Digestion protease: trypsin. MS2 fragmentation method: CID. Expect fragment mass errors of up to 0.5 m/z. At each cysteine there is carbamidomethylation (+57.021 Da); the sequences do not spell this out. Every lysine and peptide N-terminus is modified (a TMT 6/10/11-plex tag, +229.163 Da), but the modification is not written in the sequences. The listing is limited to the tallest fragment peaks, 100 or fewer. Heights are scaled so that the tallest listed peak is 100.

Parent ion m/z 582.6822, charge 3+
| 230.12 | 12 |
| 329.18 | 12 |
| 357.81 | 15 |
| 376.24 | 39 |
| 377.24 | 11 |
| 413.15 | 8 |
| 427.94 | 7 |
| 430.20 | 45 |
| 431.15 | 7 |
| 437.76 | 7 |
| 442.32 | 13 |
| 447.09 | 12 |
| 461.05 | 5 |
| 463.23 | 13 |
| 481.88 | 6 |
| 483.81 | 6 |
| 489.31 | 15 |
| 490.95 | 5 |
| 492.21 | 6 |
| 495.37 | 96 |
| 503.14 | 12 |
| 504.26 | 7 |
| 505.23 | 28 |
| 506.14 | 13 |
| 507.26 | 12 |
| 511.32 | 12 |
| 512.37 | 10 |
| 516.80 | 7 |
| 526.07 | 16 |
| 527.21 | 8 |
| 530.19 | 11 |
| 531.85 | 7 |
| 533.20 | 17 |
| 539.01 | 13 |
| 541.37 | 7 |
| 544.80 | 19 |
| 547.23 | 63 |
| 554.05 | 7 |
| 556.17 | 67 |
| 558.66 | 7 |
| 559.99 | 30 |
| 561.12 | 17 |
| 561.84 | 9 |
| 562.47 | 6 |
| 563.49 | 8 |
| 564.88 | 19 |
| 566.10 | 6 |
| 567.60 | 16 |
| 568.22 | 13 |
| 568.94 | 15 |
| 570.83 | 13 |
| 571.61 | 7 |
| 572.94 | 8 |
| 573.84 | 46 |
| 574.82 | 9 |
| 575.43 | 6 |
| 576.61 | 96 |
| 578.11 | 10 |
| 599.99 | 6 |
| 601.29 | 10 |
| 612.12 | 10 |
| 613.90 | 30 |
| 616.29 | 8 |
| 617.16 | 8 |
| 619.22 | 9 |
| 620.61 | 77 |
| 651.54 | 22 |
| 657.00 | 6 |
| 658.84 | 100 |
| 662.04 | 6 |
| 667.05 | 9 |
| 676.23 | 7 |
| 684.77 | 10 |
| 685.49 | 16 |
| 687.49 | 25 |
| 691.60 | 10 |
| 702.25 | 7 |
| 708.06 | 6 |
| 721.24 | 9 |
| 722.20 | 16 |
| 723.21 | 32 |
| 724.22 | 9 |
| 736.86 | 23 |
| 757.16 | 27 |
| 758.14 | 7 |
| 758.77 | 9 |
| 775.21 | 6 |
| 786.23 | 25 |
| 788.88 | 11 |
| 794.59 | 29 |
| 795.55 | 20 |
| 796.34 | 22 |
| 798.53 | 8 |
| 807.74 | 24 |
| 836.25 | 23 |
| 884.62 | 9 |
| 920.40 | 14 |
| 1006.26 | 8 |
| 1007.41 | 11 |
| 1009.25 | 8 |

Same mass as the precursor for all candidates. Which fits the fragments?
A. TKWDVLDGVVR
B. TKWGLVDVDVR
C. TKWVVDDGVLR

TKWDVLDGVVR, choice A.

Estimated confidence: 99%
What each peak is: 430.20 [y4], 437.76 [b3++], 495.37 [b4++], 544.80 [b5++], 601.29 [b6++], 658.84 [b7++], 687.49 [b8++], 736.86 [b9++], 576.61 [p-H2O+++], 431.15 [y4 13C]